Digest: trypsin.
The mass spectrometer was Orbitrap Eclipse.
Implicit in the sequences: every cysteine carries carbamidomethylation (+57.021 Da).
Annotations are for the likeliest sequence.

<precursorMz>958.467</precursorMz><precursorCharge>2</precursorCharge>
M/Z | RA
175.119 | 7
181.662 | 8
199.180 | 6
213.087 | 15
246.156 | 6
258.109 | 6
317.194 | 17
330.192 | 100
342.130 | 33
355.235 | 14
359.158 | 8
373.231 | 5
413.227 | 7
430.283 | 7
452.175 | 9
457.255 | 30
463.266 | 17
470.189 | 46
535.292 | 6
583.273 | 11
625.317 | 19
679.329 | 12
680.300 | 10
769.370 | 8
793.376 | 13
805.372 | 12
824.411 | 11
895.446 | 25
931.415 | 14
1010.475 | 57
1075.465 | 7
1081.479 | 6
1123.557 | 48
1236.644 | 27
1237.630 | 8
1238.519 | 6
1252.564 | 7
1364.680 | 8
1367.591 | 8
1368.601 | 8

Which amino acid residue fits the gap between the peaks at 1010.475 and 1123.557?
Difference 113.082, in line with leucine or isoleucine (L/I) (residue mass 113.084).

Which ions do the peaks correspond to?
175.119 = y1; 246.156 = y2; 317.194 = y3; 342.130 = int PDE; 355.235 = int QLL; 430.283 = y4; 470.189 = int PDEQ; 583.273 = int PDEQL; 680.300 = b6; 793.376 = b7; 824.411 = y7; 895.446 = y8; 1010.475 = y9; 1123.557 = y10; 1236.644 = y11; 1252.564 = b11

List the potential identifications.
(-17.03)-QVPDEQLLDACYAIAAR, near certain, 99%

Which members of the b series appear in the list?
b6, b7 and b11.

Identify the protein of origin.
Probable enoyl-CoA hydratase EchA12 (echA12, P9WNN7), residues 204 to 220.

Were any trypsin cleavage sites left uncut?
None were missed.

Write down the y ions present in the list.
y1, y2, y3, y4, y7, y8, y9, y10 and y11.